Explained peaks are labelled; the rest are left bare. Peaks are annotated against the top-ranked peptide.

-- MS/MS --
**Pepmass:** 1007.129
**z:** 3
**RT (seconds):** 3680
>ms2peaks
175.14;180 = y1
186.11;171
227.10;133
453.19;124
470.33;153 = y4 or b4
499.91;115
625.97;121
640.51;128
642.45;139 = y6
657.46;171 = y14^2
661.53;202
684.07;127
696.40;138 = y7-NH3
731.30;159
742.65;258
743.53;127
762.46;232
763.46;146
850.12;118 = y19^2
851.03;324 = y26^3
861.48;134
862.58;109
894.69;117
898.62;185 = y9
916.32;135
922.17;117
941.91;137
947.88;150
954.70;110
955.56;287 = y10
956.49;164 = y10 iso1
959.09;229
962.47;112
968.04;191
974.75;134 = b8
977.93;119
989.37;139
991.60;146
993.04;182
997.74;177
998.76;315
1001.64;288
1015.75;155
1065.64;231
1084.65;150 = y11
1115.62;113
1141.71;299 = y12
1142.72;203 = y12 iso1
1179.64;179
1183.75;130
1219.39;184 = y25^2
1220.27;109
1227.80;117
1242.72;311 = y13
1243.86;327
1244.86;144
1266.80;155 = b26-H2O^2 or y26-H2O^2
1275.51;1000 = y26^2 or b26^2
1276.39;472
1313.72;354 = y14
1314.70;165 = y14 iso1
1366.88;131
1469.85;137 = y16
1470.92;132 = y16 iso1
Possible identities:
1. LLDQLM[+15.9949]DEM[+15.9949]EASAAGVATGEGANATAASHR 0.90
Mods: oxidation on M6 and oxidation on M9
Elemental formula: C121H199N37O49S2
Monoisotopic mass: 3018.3659 Da
Intensity explained: 42%
Backbone bonds with an ion: 13 of 29
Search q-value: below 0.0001
Source protein: Vacuolar transporter chaperone complex subunit 2 (vtc2, A0A125YS36)
Protein positions: 592-621

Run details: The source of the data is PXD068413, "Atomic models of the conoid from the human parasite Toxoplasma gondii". Organism of origin: Toxoplasma gondii. The protease used was trypsin. Note that the instrument was Orbitrap Eclipse. Fragment m/z values are accurate only to about 0.5.